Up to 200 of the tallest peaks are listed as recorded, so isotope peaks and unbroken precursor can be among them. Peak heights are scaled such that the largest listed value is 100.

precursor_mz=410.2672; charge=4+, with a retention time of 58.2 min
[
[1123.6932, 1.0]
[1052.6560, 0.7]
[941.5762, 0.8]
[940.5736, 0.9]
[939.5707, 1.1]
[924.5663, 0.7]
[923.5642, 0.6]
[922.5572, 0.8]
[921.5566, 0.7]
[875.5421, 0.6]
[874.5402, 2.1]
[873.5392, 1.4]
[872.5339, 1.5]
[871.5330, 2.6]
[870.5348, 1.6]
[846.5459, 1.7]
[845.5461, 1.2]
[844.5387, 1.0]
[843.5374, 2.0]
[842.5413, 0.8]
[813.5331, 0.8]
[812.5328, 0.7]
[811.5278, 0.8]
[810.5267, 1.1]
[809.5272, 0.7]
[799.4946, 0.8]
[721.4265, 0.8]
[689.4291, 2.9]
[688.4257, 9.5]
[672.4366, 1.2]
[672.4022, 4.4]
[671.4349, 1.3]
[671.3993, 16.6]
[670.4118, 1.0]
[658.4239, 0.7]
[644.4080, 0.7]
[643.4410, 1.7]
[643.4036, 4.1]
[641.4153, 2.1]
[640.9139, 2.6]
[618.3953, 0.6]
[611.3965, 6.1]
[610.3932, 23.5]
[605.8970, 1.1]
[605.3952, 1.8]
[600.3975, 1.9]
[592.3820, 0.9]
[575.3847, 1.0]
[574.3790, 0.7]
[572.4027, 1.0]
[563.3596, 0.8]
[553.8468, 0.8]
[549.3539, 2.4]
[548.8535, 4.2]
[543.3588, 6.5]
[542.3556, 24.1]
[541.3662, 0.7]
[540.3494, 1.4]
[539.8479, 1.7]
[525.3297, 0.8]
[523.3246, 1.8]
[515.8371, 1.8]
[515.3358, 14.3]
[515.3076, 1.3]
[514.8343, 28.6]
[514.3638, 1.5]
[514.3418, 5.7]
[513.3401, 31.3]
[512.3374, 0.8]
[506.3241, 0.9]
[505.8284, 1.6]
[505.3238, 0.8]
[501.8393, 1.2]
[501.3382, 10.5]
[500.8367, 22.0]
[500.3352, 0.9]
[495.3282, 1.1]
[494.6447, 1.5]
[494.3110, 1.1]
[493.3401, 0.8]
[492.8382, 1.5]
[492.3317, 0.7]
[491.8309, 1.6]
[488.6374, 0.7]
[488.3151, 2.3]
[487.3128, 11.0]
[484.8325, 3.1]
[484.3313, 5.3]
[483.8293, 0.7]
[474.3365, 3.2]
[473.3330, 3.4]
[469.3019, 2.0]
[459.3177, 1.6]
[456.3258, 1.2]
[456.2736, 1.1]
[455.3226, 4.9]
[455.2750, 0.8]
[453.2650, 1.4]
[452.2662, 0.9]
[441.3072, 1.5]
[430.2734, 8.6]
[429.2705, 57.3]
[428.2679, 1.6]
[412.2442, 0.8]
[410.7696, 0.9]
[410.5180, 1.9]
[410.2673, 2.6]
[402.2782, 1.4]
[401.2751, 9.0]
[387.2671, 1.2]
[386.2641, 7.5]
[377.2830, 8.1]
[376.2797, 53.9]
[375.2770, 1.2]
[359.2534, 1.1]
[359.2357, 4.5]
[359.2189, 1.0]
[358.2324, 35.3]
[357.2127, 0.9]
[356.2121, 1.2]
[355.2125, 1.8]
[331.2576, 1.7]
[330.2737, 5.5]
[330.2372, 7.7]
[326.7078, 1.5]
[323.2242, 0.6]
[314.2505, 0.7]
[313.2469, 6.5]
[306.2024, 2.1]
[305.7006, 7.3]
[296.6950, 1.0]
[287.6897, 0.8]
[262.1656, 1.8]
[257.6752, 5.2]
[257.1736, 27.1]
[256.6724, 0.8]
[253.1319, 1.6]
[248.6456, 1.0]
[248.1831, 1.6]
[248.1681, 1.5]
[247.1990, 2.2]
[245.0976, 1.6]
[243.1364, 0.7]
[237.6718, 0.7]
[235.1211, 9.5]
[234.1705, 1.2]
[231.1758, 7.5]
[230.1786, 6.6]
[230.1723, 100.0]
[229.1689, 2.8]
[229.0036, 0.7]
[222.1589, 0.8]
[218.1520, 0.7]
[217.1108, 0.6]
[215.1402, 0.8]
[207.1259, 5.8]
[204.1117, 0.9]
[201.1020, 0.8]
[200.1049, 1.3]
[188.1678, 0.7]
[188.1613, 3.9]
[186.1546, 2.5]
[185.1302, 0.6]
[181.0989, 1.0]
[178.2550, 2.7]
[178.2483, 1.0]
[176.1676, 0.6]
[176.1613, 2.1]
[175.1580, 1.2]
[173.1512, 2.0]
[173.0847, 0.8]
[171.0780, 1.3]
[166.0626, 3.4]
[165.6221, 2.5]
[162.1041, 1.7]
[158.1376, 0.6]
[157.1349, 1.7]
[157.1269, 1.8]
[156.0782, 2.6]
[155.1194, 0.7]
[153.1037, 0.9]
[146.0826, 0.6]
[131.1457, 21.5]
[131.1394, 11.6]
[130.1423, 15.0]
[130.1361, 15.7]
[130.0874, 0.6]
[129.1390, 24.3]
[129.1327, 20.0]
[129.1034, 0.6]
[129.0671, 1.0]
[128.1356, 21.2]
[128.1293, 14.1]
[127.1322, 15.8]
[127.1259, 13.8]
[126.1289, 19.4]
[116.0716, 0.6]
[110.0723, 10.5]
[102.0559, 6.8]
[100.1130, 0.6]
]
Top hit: (tmt)-QALEK(tmt)PHK(tmt)
Confidence: 0.99
Mods: a TMT 6/10/11-plex tag on the N-terminus, a TMT 6/10/11-plex tag on K5 and a TMT 6/10/11-plex tag on K8; Formula: C66[13C]12H131N16[15N]3O18; Matched intensity: 79%; Bonds covered: 7 of 7; From protein: 2-succinylbenzoate--CoA ligase (menE, B8FTZ1); Observed mass: 1637.040 Da; Order not shown by the fragments: none
Explained peaks:
intact tag 230.1723
b2+ 429.2705
y1+ 376.2797
b1+ 358.2324
y2+ 513.3401
b5++ 514.8343
y2++ 257.1736
reporter ion 129.1390
b3+ 542.3556
y3+ 610.3932
reporter ion 131.1457
reporter ion 128.1356
reporter ion 129.1327
reporter ion 126.1289
b4+ 671.3993
reporter ion 127.1322
reporter ion 130.1361
reporter ion 130.1423
b5++ iso1 515.3358
reporter ion 128.1293
reporter ion 127.1259
reporter ion 131.1394
EK(tmt) internal 487.3128
imm H 110.0723
PH internal 235.1211
a2+ 401.2751
b2+ iso1 430.2734
y1+ iso1 377.2830
a1+ 330.2372
intact tag iso1 231.1758
y3++ 305.7006
imm E 102.0559
b3+ iso1 543.3588
y3+ iso1 611.3965
PH-CO internal 207.1259
y2+ iso1 514.3418
y4++ 484.3313
y2++ iso1 257.6752
K(tmt)P internal 455.3226
b1+ iso1 359.2357
b4+ iso1 672.4022
y5++ 548.8535
a4+ 643.4036
y4++ iso1 484.8325
precursor++++ 410.2673
y7++ 640.9139
y5++ iso1 549.3539
EK(tmt) internal iso1 488.3151
y7++ iso1 641.4153
y3++ iso1 306.2024
EK(tmt)-H2O internal 469.3019
precursor++++ iso1 410.5180
LEK(tmt) internal 600.3975
b5++ iso2 515.8371
y6++ 605.3952
y5-H2O++ 539.8479
AL-CO internal 157.1349
b5-H2O++ 505.8284
EK(tmt)-CO internal 459.3177
a3+ 514.3638
y5-H2O++ iso1 540.3494
a2+ iso1 402.2782
ALEK(tmt) internal 671.4349
K(tmt)P internal iso1 456.3258
ALEK(tmt) internal iso1 672.4366
y2-H2O+ 495.3282
y6++ iso1 605.8970
y1-NH3+ 359.2534
precursor++++ iso2 410.7696
y3-H2O+ 592.3820
LE-CO internal 215.1402
b3-NH3+ 525.3297
b6++ 563.3596
b2-NH3+ 412.2442
EK(tmt)PH internal 721.4265
LE internal 243.1364
a4+ iso1 644.4080
AL internal 185.1302
y4+++ 323.2242

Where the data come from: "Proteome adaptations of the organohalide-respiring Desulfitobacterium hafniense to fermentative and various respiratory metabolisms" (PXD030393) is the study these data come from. Species sampled: Desulfitobacterium hafniense DCB-2. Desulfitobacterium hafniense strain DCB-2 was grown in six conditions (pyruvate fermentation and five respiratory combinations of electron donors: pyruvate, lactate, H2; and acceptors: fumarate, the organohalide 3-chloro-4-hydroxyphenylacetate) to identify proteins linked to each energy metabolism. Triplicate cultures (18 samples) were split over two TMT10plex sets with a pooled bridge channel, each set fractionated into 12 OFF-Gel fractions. Enzyme: trypsin. Spectra were acquired by HCD fragmentation; the instrument was Orbitrap Fusion Lumos.